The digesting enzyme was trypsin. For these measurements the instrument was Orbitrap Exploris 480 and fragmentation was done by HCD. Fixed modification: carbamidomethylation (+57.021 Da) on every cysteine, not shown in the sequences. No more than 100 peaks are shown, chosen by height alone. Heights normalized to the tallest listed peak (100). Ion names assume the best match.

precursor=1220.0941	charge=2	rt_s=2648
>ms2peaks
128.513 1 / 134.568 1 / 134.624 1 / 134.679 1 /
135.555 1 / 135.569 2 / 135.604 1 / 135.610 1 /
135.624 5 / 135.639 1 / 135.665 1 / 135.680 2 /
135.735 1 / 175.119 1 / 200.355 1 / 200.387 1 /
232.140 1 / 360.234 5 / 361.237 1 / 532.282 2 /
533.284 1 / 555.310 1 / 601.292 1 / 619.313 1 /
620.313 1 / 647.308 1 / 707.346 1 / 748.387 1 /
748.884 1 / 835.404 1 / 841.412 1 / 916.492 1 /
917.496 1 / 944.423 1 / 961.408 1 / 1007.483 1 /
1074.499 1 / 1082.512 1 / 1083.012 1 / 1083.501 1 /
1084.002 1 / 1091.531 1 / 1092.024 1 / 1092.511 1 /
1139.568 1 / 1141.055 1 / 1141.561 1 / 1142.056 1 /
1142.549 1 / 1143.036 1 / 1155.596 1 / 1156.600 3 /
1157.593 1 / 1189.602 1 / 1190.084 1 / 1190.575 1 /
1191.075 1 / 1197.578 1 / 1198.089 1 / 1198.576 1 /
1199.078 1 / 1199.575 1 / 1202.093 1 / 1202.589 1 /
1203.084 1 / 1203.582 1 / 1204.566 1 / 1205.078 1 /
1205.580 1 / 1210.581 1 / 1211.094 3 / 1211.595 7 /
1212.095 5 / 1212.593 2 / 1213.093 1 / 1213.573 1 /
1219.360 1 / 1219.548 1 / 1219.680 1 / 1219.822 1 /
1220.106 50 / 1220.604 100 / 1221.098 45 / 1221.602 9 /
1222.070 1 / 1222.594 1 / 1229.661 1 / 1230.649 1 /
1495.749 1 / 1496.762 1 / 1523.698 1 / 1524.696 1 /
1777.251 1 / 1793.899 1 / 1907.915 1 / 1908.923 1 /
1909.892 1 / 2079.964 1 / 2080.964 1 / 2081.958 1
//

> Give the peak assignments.
175.119 y_1 +R, 232.140 y_2 +G, 360.234 y_3 +K, 532.282 y_5 +GD, 647.308 y_6 +D, 916.492 y_8 +LR, 1229.661 y_11 +ALE, 1495.749 y_13 +HE, 748.387 y_13^2, 841.412 y_15^2 +GE, 1091.531 y_21^2, 1141.055 y_22^2 +V, 944.423 b_11, 1523.698 b_16, 1907.915 b_19 +LRD, 2079.964 b_21 +GD, 1082.512 y_21-H2O^2, 1083.012 y_21-NH3^2, 1211.094 prec-H2O^2, 1211.595 prec-NH3^2, 361.237 y_3 iso1, 533.284 y_5 iso1, 748.884 y_13^2 iso1, 917.496 y_8 iso1, 1092.024 y_21^2 iso1, 1141.561 y_22^2 iso1, 1142.056 y_22^2 iso2, 1142.549 y_22^2 iso3, 1212.095 prec-NH3^2 iso1, 1212.593 prec-NH3^2 iso2, 1213.093 prec-NH3^2 iso3, 1496.762 y_13 iso1, 1524.696 b_16 iso1, 1908.923 b_19 iso1, 2080.964 b_21 iso1, 2081.958 b_21 iso2

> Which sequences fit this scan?
ASVPSGASTGEHEALELRDGDKGR - secure

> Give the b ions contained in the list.
b11, b16, b19 and b21.

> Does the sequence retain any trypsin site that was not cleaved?
Yes, 2; the enzyme did not cut after R18 and K22.

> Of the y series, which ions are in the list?
y1, y2, y3, y5, y6, y8, y11, y13, y15, y21 and y22.

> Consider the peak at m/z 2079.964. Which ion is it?
The signal at m/z 2079.964 corresponds to b_21, namely the first 21 residues (ASVPSGASTGEHEALELRDGD), charge 1+.